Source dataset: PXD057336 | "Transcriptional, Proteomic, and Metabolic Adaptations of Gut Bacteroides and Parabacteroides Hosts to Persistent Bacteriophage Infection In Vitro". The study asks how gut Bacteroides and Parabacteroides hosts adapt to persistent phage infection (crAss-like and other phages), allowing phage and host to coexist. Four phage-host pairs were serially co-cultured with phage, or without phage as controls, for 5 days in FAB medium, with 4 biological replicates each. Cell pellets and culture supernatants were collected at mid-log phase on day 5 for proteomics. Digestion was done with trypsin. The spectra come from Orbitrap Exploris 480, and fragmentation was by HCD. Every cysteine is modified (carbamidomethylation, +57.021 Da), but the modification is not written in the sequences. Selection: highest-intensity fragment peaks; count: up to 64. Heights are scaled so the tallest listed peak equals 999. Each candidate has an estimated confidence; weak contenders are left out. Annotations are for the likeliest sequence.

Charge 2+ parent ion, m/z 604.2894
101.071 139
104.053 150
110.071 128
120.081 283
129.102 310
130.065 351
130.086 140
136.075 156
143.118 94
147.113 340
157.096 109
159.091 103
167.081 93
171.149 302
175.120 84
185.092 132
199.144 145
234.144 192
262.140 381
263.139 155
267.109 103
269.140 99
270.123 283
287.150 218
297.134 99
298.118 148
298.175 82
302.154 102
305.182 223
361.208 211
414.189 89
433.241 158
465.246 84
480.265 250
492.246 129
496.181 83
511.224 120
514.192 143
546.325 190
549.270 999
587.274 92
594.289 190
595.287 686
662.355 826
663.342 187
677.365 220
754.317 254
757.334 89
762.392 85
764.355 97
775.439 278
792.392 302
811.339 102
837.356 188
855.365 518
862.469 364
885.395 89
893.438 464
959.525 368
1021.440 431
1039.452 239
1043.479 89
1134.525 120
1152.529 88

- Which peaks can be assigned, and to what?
  147.113 y1
234.144 y2
305.182 y3
433.241 y4
546.325 y5
677.365 y6
792.392 y7
893.438 y8
129.102 y1-18
130.086 y1-17
297.134 b2-18
298.118 b2-17
514.192 b4-17
757.334 b6-18
885.395 b7-18
101.071 a1
287.150 a2
595.287 prec-18^2+
104.053 Imm-M
159.091 Imm-W

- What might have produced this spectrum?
  QWTDMLQASK - 90%

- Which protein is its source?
  DUF1080 domain-containing protein (DW712_22005, A0A414L092, Bacteroides intestinalis), residues 236 to 245 (shared; other genes: 5).